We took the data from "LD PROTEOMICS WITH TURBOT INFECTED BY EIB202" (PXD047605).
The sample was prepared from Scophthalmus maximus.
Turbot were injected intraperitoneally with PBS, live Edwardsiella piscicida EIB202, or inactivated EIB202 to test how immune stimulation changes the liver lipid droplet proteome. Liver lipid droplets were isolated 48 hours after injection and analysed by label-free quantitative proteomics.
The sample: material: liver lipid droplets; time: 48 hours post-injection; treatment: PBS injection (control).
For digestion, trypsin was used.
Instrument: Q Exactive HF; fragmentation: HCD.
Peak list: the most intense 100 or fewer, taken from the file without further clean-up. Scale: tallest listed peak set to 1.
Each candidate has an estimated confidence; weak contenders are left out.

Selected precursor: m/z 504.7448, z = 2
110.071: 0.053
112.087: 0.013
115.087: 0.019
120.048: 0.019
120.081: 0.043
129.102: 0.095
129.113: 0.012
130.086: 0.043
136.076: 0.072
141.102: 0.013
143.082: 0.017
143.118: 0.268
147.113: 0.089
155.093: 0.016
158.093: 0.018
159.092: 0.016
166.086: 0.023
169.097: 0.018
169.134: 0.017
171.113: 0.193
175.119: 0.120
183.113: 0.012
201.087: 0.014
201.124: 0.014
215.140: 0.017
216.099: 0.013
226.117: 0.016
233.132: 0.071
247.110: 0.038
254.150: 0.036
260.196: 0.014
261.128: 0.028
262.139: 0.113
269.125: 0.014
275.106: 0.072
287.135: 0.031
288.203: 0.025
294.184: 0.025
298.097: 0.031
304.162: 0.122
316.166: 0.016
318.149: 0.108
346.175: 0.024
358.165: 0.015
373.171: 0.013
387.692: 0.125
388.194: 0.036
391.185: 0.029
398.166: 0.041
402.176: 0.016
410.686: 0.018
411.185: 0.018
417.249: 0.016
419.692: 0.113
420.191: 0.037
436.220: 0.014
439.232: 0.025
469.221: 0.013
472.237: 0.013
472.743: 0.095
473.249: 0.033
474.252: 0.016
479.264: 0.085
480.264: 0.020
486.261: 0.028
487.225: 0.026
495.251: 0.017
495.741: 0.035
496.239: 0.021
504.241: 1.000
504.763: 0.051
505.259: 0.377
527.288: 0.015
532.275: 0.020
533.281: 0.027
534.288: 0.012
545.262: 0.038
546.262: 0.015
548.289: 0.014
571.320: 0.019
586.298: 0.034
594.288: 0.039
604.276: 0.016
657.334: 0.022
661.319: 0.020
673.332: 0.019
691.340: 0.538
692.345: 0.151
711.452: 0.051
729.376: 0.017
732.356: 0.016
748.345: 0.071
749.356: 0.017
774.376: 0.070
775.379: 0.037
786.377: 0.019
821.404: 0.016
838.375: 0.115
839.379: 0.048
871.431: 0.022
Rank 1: AVM[Oxidation]PDGQFK (0.99)
Monoisotopic mass: 1007.4746 Da | Precursor error: +0.4 ppm | Explained intensity: 45% | Cleavages seen: 7 of 8 | Observed mass: 1007.475 Da
Peaks accounted for:
  691.340 y6+
  143.118 a2+
  171.113 b2+
  692.345 y6+ 13C
  387.692 y7-CH4SO++
  838.375 y7+
  419.692 y7++
  318.149 b3+
  472.743 precursor-CH4SO++
  129.102 y1-H2O+
  147.113 y1+
  479.264 y4+
  774.376 y7-CH4SO+
  839.379 y7+ 13C
  130.086 y1-NH3+
  120.081 imm. F
  398.166 PDGQ internal
  594.288 y5+
  247.110 VM[Oxidation] internal
  420.191 y7++ 13C
  775.379 y7-CH4SO+ 13C
  388.194 y7-CH4SO++ 13C
  254.150 b3-CH4SO+
  495.741 precursor-H2O++
  473.249 precursor-CH4SO++ 13C
  294.184 y2+
  346.175 y6++
  496.239 precursor-H2O++ 13C
  480.264 y4+ 13C
  673.332 y6-H2O+
  410.686 y7-H2O++
  411.185 y7-H2O++ 13C
  469.221 y8++